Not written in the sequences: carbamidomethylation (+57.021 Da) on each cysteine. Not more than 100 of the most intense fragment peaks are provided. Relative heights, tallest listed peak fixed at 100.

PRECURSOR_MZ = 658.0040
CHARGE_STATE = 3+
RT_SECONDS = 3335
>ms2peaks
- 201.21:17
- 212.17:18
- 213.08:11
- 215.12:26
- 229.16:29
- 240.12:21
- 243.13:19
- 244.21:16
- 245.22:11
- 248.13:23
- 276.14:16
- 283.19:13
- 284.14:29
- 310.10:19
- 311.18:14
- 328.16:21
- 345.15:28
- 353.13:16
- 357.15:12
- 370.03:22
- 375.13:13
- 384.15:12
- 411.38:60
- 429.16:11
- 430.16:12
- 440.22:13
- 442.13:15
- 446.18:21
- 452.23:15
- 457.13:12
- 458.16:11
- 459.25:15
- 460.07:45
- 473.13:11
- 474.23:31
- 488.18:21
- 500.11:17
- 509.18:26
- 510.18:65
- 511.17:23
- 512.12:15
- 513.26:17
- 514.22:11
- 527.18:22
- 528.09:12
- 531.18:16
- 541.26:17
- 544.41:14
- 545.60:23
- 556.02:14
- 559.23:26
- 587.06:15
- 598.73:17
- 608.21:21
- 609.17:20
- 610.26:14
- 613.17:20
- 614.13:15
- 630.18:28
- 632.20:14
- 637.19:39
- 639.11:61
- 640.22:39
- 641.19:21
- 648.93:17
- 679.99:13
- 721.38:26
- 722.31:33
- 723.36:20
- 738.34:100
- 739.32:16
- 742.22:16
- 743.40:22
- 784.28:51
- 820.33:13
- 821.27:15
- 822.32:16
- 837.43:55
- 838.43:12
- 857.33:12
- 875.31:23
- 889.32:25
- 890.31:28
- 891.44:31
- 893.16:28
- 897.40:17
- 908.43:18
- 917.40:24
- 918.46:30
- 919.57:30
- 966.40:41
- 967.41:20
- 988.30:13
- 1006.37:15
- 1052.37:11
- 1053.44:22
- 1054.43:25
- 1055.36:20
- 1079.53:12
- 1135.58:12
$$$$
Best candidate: AGFTTATGDALEVVEVYTK, probability 99%
Theoretical neutral mass: 1970.9837 Da | Precursor error: +3.3 ppm | Explained intensity: 28% | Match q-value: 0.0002 | Source protein: Chitosanase (csn, O07921) | Position in protein: 79-97 | Observed mass: 1970.990 Da | Residues the ladder does not order: A1-D9, V16-K19
Explained peaks: 510.18 y4, 639.11 y5 +E, 738.34 y6 +V, 837.43 y7 +V, 966.40 y8 +E, 1079.53 y9 +L, 822.32 b9, 1006.37 b11 +AL, 820.33 y7-NH3, 460.07 b5-H2O, 632.20 b7-H2O, 875.31 b10-H2O, 248.13 y2 or a3, 411.38 b9++ or y3, 531.18 b6-H2O or y9-H2O++, 511.17 y4 13C, 739.32 y6 13C, 838.43 y7 13C, 967.41 y8 13C

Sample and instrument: Organism of origin: Bacillus subtilis subsp. subtilis NCIB 3610 = ATCC 6051 = DSM 10. Conditions of this sample: strain: NCIB 3610; material: pellicle biofilm cells; time: 28 h. Protein digestion was performed with trypsin. Fragmentation was carried out by HCD. MS2 resolution: low (0.5 m/z tolerance).